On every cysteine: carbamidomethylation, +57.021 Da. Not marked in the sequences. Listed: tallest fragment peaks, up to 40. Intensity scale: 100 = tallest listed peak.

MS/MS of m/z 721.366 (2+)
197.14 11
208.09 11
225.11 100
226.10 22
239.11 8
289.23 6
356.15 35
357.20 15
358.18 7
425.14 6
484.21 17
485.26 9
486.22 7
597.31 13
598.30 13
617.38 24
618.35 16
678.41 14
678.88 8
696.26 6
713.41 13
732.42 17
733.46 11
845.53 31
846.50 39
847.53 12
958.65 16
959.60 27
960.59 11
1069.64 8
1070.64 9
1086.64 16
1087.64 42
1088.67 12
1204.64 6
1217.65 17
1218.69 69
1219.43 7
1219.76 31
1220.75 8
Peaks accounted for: 289.23 [y2 +NR]; 617.38 [y5 +NTI]; 732.42 [y6 +D]; 845.53 [y7 +L]; 958.65 [y8 +I]; 1086.64 [y9 +Q]; 1217.65 [y10 +M]; 225.11 [b2 +SH]; 356.15 [b3 +M]; 484.21 [b4 +Q]; 597.31 [b5 +I]; 1069.64 [y9-NH3]; 208.09 [b2-NH3]; 197.14 [a2]
Possible identities:
  SHMQILDNTINR - confident, 99%
Mods: none
Calculated monoisotopic mass: 1440.7143 Da
Matched intensity: 43%
Bond coverage: 7 of 11
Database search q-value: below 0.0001
Taxon: Nitrosopumilus maritimus
Order not fixed by the main ion series: S1-H2, N8-I10, N11-R12

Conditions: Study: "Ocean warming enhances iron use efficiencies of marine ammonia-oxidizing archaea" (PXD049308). Source species: Nitrosopumilus maritimus SCM1. Recorded for this sample: strain: SCM1; material: whole cells; medium: trace metal clean medium with 1 mM ammonia. Digestion protease: trypsin. Mass spectrometer: Orbitrap Fusion. Fragment masses are of low resolution, good to about 0.5 m/z.